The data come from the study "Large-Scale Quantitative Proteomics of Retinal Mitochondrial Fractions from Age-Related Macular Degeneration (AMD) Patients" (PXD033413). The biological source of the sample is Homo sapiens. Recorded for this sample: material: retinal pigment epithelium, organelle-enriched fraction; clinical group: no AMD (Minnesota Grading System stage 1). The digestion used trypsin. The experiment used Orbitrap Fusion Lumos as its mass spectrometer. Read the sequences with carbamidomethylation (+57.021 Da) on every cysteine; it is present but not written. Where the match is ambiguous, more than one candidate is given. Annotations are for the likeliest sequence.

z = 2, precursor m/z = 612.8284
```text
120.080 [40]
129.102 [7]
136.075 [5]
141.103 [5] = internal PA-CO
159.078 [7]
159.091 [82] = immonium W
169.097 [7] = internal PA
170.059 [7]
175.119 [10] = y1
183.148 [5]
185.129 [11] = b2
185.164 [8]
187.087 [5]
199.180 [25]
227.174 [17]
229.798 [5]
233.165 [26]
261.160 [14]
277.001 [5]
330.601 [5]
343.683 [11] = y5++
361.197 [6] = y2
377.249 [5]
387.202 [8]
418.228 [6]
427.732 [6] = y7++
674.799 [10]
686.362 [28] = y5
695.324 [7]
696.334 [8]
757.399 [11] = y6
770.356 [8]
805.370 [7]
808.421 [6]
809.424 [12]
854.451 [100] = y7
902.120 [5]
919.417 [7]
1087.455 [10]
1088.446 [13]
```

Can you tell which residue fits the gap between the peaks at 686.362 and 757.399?
The peaks are 71.037 apart, matching alanine (A) with residue mass 71.037.

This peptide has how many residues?
A total of 10 residues.

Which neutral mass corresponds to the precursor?
1223.642 Da, which is the difference m/z − 1.00728 multiplied by 2.

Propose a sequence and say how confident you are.
LAWPAPVEWR
Estimated probability: 99%
Other candidates: none

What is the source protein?
Semaphorin-3B (SEMA3B, Q13214), residues 90 to 99.

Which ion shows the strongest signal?
The peak at m/z 854.451 comes from y7, that is, the last 7 residues (PAPVEWR), charge 1+.